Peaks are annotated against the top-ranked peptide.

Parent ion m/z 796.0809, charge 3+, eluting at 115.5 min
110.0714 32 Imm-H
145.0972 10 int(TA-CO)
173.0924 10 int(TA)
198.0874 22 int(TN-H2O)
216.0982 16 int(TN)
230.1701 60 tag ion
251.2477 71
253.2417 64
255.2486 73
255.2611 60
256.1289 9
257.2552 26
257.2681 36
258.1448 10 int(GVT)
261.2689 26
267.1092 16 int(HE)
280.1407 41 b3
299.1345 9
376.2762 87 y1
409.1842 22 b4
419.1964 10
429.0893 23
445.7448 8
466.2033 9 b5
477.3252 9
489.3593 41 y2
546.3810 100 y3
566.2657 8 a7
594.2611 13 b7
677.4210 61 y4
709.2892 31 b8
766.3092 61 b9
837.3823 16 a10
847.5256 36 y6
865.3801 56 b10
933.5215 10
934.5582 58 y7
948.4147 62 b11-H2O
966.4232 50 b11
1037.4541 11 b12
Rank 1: AAHEGGADGVTATNTVSGLMGLK[TMT6plex] [confident]
Elemental formula: C97[13C]4H169N28[15N]O35S
Calculated mass: 2385.2161 Da
Matched intensity: 68%
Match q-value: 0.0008
Protein: Dihydropyrimidine dehydrogenase [NADP(+)] (A0A3Q2ED11)
Protein positions: 723-745
Neutral mass: 2385.221 Da
Residues whose order the peaks leave open: A1-H3, G6-A7, T13-V16, G18-L19

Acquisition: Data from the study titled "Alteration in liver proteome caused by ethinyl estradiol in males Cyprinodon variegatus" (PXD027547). Sample from Cyprinodon variegatus. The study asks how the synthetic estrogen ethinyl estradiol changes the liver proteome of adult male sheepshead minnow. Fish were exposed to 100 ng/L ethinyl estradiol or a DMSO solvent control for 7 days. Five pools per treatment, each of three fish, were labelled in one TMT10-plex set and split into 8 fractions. Conditions of this sample: run type: fraction series; material: liver; sex: male; TMT mix: 5 ethinyl estradiol 100 ng/L pools and 5 solvent control (DMSO) pools; time: 7 days exposure. Protease: trypsin. MS instrument: LTQ Orbitrap Elite.